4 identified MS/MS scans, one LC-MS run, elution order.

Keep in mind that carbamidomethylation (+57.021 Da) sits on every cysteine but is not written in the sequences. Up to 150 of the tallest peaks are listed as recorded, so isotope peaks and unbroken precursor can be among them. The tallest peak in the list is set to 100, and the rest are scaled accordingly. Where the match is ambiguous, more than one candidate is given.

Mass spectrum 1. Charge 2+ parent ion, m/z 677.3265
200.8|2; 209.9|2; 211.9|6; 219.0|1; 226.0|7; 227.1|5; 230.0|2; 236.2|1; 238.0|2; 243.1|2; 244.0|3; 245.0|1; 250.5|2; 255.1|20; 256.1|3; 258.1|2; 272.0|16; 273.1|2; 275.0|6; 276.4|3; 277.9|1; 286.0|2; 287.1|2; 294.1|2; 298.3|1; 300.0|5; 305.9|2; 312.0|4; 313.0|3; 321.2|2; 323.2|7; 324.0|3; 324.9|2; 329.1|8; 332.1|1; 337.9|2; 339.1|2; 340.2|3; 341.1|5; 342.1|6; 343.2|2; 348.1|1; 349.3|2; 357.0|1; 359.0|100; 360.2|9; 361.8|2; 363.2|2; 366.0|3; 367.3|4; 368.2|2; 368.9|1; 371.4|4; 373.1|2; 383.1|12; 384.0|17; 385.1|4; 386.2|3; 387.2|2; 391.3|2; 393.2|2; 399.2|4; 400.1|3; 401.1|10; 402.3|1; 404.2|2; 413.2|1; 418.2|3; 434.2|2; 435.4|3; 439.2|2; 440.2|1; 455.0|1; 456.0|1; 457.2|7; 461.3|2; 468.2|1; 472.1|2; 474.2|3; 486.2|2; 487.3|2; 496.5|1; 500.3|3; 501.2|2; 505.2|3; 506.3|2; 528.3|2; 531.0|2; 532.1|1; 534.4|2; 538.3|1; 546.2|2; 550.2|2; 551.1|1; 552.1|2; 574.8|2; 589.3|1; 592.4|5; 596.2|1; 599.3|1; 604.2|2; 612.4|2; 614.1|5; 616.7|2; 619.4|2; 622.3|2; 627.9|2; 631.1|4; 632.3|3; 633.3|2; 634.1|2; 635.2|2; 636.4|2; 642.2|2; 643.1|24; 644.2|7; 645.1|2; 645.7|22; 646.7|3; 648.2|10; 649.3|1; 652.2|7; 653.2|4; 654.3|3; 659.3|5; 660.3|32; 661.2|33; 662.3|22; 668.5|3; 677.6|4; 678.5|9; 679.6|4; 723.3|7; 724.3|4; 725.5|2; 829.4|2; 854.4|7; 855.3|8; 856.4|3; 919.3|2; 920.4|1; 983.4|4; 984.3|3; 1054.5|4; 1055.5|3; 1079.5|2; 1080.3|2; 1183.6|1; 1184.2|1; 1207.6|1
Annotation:
a(3) 272.0
y(7) 854.4
y(6) 723.3
y(5) 652.2
y(2) 275.0
b(3) 300.0
b(6) 631.1
y(8) 983.4
y(9) 1054.5
b(5) 500.3
y(8) isotope 984.3
y(9) isotope 1055.5
a(5) 472.1
y(5)-NH3 635.2
Peptide candidates:
1) VAEAEMATM[Oxidation]EKK: 85%
PTMs: oxidation on M9; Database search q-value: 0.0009; Order not fixed by the main ion series: V1-E3, T8-E10

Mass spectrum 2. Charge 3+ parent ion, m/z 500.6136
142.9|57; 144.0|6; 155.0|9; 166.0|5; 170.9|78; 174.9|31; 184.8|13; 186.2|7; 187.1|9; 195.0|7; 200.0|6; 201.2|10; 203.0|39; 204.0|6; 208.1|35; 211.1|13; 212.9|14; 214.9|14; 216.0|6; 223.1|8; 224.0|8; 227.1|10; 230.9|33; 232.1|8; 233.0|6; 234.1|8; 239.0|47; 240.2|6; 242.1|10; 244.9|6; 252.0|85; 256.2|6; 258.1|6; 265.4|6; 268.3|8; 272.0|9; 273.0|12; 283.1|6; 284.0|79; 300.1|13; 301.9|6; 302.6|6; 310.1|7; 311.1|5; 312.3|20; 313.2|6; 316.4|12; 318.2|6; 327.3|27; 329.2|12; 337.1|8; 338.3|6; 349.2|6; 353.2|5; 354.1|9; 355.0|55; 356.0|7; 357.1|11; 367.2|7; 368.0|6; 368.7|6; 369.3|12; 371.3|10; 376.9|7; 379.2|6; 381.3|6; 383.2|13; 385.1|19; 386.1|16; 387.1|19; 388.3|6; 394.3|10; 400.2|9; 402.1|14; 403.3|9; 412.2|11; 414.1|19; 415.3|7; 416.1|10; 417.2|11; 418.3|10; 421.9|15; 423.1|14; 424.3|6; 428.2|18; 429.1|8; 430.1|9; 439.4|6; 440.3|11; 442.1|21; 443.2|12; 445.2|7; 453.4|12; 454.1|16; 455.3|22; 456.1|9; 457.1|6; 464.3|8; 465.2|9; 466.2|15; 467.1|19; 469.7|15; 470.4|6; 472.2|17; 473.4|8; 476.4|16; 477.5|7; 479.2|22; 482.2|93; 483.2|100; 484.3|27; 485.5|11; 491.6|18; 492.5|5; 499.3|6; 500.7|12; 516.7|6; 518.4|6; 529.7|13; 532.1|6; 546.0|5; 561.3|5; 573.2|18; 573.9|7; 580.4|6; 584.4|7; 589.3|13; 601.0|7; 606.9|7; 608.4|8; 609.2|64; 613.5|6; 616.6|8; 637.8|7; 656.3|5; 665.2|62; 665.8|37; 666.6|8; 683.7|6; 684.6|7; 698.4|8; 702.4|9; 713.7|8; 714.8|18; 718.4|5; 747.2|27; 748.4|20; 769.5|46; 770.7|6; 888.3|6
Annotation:
b(3) 284.0
b(2) 170.9
y(11)^2+ 609.2
y(12)^2+ 665.2
a(2) 142.9
b(4) 355.0
b(5) 442.1
y(10)^2+ 573.2
y(9)^2+ 529.7
b(4) isotope 356.0
y(3) 318.2
Peptide candidates:
1) GILASIEQQNKGNK: 95%
PTMs: none; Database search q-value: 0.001; Order not fixed by the main ion series: G1-I2, I6-K11, G12-K14

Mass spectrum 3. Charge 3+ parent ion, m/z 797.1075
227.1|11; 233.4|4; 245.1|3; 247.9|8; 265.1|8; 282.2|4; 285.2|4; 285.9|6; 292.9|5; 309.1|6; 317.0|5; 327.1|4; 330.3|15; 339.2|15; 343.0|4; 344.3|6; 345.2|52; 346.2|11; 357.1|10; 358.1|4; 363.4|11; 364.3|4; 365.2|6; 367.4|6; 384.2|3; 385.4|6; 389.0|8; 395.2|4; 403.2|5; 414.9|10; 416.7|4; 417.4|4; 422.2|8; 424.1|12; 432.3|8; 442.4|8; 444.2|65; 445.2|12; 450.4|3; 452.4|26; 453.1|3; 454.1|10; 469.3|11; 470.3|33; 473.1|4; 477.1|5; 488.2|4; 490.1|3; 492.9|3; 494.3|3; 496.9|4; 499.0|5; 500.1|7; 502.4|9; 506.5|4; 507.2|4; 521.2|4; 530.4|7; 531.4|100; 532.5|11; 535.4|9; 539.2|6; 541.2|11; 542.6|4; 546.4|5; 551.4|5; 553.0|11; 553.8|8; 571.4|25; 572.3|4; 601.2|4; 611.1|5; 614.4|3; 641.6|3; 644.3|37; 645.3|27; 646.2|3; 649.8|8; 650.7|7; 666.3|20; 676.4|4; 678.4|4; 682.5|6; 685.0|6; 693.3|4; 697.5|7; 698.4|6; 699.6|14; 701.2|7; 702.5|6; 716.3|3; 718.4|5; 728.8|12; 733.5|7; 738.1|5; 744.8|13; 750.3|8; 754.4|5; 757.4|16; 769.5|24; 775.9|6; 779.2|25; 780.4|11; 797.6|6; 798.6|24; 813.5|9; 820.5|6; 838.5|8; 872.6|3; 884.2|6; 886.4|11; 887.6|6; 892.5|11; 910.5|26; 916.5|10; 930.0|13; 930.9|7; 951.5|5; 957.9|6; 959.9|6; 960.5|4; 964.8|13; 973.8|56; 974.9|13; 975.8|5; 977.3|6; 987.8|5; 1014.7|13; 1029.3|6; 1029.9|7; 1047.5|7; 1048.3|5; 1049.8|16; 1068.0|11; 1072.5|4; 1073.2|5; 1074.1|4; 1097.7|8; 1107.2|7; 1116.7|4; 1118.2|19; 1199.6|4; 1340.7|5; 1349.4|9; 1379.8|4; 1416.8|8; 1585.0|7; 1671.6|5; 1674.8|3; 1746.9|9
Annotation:
y(5) 531.4
y(4) 444.2
b(18)^2+ or y(9) 973.8
y(3) 345.2
y(6) 644.3
b(5) 470.3
b(5)-H2O 452.4
b(6) 571.4
y(7) 757.4
b(4)-H2O 339.2
y(20)^3+ 744.8
b(17)^2+ 930.0
b(18)-H2O^2+ 964.8
y(13)^2+ 728.8
y(4) isotope 445.2
y(5) isotope 532.5
y(19)^2+ 1068.0
y(8) 886.4
b(4) 357.1
b(9)-H2O 916.5
b(13) 1416.8
b(10) 1047.5
y(8) isotope 887.6
b(10) isotope 1048.3
b(7) 718.4
y(10) 1072.5
y(17)^2+ 960.5
Peptide candidates:
1) ASPTLTFTDINRVSELLSVPTK: 99%
PTMs: none; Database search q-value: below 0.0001; Order not fixed by the main ion series: A1-S2, T8-D9, N11-R12, P20-K22

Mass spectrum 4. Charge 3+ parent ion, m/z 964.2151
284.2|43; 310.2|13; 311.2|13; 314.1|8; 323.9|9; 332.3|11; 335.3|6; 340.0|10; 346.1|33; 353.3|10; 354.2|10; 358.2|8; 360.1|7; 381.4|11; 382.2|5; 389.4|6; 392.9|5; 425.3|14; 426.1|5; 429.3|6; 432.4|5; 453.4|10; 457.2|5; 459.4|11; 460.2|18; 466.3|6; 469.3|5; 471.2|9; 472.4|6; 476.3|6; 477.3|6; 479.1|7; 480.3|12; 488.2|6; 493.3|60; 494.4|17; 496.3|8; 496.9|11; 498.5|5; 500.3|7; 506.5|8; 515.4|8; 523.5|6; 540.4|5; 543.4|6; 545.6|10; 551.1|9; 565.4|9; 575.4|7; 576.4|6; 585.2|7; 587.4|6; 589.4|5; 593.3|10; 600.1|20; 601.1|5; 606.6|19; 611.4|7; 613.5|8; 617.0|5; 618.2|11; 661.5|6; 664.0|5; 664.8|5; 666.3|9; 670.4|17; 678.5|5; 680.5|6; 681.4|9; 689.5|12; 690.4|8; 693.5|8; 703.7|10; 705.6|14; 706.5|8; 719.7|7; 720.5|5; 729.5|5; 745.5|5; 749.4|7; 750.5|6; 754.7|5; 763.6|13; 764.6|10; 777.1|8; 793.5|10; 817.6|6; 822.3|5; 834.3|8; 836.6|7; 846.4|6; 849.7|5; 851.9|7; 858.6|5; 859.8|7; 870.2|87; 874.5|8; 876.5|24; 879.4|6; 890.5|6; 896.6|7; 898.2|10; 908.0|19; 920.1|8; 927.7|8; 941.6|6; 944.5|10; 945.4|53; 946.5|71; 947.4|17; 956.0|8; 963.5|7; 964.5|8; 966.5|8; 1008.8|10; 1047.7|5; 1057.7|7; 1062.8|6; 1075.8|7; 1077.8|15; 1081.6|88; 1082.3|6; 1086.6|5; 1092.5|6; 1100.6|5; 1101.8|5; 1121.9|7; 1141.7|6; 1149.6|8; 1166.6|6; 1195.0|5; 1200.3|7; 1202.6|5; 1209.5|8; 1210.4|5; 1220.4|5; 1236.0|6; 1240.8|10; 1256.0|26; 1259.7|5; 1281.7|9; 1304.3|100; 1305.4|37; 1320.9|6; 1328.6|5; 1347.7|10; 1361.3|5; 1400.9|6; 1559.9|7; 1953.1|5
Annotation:
y(26)^2+ 1304.3
y(26)^3+ or y(8) 870.2
b(3) 284.2
y(3) 346.1
y(25)^2+ 1256.0
b(9) 876.5
y(18)^2+ 908.0
b(5)-H2O 460.2
b(8) 763.6
b(14)^2+ 689.5
y(4) 459.4
b(4) 381.4
y(12) 1240.8
a(4) 353.3
b(6) 593.3
a(6) 565.4
y(9)^2+ 471.2
b(20)-H2O^2+ 966.5
b(6)-H2O 575.4
y(9) 941.6
b(9)-H2O 858.6
b(8)-H2O 745.5
y(5)-H2O 540.4
Peptide candidates:
1) VALPPDAVLTVTLSDASLADAPSKVLAQK: 90%
PTMs: none; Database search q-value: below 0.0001; Order not fixed by the main ion series: V1-L3, P5-D6, A7-V8, T10-V11, T12-S14, D15-S17, L18-D20, A21-V25, A27-K29

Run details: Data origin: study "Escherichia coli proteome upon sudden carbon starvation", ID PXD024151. Organism: Escherichia coli. Experimental condition: material: cells. Digestion was done with trypsin. The measurements used LTQ Orbitrap Elite as the mass spectrometer and CID for fragmentation. Expect fragment mass errors of up to 0.5 m/z.